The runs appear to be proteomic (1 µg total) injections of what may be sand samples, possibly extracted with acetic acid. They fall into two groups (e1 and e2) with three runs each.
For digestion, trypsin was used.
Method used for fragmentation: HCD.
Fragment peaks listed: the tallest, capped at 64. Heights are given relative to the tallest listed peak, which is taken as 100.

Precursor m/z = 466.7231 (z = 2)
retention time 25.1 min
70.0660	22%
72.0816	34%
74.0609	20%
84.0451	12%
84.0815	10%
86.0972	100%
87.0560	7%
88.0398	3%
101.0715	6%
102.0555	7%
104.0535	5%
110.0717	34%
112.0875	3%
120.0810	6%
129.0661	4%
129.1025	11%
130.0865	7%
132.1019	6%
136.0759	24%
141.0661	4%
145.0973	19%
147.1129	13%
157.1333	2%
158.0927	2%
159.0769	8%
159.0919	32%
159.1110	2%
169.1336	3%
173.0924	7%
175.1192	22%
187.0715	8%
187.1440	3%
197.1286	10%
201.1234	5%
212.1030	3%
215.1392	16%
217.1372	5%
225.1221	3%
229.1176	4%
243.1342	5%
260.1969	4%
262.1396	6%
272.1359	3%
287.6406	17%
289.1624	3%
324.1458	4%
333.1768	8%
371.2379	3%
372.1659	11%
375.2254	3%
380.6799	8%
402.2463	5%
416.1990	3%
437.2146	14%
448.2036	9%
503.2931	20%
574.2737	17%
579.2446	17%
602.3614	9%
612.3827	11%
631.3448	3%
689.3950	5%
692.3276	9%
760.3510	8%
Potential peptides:
- TAWHFDR, 0.98
PTMs: none | Molecular formula: C43H57N13O11 | Monoisotopic mass: 931.4300 Da | Error: +1.7 ppm | Intensity explained: 33% | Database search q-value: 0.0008 | Order not fixed by the main ion series: F5-D6
Annotated peaks:
175.1192,y1
437.2146,y3
574.2737,y4
287.6406,y4^2
760.3510,y5
380.6799,y5^2
416.1990,y6^2
173.0924,b2
158.0927,y1-17
272.1359,y2-18
372.1659,y5-17^2
74.0609,a1
145.0973,a2
88.0398,imm(D)
110.0717,imm(H)
112.0875,imm(R-17)
120.0810,imm(F)
159.0919,imm(W)